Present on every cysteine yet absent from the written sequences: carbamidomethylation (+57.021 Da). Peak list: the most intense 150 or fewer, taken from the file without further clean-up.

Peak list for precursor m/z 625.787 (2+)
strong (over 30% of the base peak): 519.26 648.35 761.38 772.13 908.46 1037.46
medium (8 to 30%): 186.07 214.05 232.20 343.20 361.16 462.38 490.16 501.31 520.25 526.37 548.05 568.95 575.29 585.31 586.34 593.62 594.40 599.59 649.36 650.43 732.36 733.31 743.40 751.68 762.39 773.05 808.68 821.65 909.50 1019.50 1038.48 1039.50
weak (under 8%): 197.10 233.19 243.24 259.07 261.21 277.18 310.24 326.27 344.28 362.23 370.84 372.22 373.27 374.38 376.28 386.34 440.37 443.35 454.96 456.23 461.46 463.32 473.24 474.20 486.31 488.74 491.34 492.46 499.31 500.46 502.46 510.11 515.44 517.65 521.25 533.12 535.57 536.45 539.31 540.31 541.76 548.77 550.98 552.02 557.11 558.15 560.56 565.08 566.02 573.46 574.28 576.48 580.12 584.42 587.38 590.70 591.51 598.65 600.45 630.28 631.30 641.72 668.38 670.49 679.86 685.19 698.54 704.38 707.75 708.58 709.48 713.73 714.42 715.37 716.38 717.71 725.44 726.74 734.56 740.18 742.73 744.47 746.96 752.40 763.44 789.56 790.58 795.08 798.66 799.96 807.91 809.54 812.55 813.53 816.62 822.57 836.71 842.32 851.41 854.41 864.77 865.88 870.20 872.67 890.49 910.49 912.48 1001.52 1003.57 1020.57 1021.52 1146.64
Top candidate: NVEM[Oxidation]LEGTEGR (prob. 99%)
Mods: oxidation on M4
Elemental formula: C49H83N15O21S
Bond coverage: 9 of 10
Residues whose order the peaks leave open: G10-R11
Peak labels: {"186.07": "a2", "197.10": "b2-NH3", "214.05": "b2", "232.20": "y2", "343.20": "b3", "361.16": "y3", "362.23": "y3 iso1", "462.38": "y4", "463.32": "y4 iso1", "490.16": "b4", "491.34": "b4 iso1", "501.31": "y5-H2O", "502.46": "y5-H2O iso1", "519.26": "y5", "520.25": "y5 iso1", "568.95": "y10++", "575.29": "a5", "585.31": "b5-H2O", "586.34": "b5-NH3", "587.38": "b5-NH3 iso1", "630.28": "y6-H2O", "648.35": "y6", "649.36": "y6 iso1", "714.42": "b6-H2O", "715.37": "b6-NH3", "716.38": "b6-NH3 iso1", "732.36": "b6", "743.40": "y7-H2O", "761.38": "y7", "762.39": "y7 iso1", "908.46": "y8", "909.50": "y8 iso1", "1001.52": "b9-H2O", "1019.50": "b9", "1020.57": "b9 iso1", "1037.46": "y9", "1038.48": "y9 iso1"}

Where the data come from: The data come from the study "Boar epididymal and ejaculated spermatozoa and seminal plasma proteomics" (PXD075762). Sample from Sus scrofa domesticus. The sample was digested using trypsin. The fragmentation method was CID, and the measurements were made on LTQ Orbitrap Velos. The fragment scans are low resolution (about ±0.5 m/z).